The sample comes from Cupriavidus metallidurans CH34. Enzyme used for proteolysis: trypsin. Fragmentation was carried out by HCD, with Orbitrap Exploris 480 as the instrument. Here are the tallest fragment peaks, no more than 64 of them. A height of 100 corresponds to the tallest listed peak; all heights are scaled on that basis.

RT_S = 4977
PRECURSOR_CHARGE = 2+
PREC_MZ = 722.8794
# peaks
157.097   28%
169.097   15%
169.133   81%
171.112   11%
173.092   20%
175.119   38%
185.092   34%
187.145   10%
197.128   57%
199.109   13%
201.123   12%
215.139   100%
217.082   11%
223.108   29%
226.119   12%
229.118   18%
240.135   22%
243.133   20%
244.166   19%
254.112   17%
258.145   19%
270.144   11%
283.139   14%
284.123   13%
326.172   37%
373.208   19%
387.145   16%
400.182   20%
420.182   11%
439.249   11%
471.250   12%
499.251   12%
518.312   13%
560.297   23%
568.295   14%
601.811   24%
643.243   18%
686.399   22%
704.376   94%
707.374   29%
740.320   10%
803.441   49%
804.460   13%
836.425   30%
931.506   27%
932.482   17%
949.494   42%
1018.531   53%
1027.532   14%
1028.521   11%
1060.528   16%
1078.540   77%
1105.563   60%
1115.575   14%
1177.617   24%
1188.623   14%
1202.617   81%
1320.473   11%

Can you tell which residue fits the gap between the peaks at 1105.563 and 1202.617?
The difference is 97.054, which corresponds to proline (P), residue mass 97.053.

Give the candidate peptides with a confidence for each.
EIPSSQVGELVMR
Assignment confidence: very strong, 99%
Could also be: -

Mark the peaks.
y(1) 175.119
a(2) 215.139
b(2) 243.133
internal PSSQ 400.182
internal PSSQV 499.251
y(4) 518.312
y(11)²⁺ 601.811
y(6) 704.376
y(7) 803.441
y(8) 931.506
y(9) 1018.531
y(10) 1105.563
y(11) 1202.617
Another precursor seems to contribute: ATPVELEFGQVEK (2+), giving b(2) 173.092, b(3) 270.144, y(6) 707.374, y(8) 949.494, y(9) 1078.540